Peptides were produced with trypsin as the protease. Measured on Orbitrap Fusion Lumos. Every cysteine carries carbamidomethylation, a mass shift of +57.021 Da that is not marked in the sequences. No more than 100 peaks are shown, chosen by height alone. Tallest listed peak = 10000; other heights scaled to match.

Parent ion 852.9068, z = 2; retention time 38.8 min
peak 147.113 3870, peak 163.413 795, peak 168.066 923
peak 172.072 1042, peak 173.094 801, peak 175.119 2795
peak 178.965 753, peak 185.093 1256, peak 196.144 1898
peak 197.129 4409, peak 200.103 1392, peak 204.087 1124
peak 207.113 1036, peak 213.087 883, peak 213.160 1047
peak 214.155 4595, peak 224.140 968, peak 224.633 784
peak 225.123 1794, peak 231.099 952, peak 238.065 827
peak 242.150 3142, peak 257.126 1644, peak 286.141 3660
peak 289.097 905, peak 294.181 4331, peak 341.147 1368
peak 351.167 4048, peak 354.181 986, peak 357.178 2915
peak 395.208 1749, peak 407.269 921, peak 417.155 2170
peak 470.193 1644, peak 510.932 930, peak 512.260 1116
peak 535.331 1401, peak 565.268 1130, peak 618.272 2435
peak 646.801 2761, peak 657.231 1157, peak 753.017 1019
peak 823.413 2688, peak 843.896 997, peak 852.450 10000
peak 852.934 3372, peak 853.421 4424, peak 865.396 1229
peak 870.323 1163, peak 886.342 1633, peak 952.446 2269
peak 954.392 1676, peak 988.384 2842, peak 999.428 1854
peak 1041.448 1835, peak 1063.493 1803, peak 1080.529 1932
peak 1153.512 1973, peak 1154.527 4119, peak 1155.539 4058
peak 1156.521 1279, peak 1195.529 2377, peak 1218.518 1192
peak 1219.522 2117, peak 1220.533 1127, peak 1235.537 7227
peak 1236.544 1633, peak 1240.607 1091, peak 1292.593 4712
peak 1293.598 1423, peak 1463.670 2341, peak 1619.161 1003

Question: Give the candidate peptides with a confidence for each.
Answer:
- QLGNPDQECQQIFK (confident, 99%)

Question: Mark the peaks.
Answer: 147.113 y1; 214.155 a2; 224.140 b2-H2O; 225.123 b2-NH3; 242.150 b2; 294.181 y2; 341.147 internal PDQ; 395.208 b4-H2O; 407.269 y3; 417.155 internal CQQ; 535.331 y4; 646.801 y10++; 823.413 y6; 843.896 precursor-H2O++; 952.446 y7; 1063.493 y8-NH3; 1080.529 y8; 1195.529 y9; 1292.593 y10; 1293.598 y10 M+1; 1463.670 y12